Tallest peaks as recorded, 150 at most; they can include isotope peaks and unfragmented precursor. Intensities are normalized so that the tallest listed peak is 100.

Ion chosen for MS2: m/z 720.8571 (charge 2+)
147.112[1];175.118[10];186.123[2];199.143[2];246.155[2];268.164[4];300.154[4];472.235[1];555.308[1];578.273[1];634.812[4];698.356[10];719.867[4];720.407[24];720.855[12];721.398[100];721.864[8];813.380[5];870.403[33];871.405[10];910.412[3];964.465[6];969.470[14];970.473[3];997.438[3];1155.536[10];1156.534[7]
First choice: ATLGEVGN(deam)GEHSLR
Match confidence: 99%
Molecular formula: C59H97N19O23 | Share of listed intensity explained: 45% | Measured neutral mass: 1439.700 Da
Peaks accounted for:
  870.403 y8
  969.470 y9
  720.855 precursor++
  175.118 y1
  871.405 y8 13C
  1155.536 y11
  698.356 y6
  1156.534 y11 13C
  813.380 y7
  268.164 b3-H2O
  300.154 internal-LGE
  634.812 y12++
  970.473 y9 13C
  472.235 b5
  578.273 y11++

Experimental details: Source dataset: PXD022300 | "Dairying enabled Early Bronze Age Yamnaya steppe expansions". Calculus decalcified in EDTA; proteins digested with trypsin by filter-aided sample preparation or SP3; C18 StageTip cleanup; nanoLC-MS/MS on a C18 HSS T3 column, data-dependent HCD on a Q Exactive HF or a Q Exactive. The sample was digested using trypsin. The measurements were made on Q Exactive HF.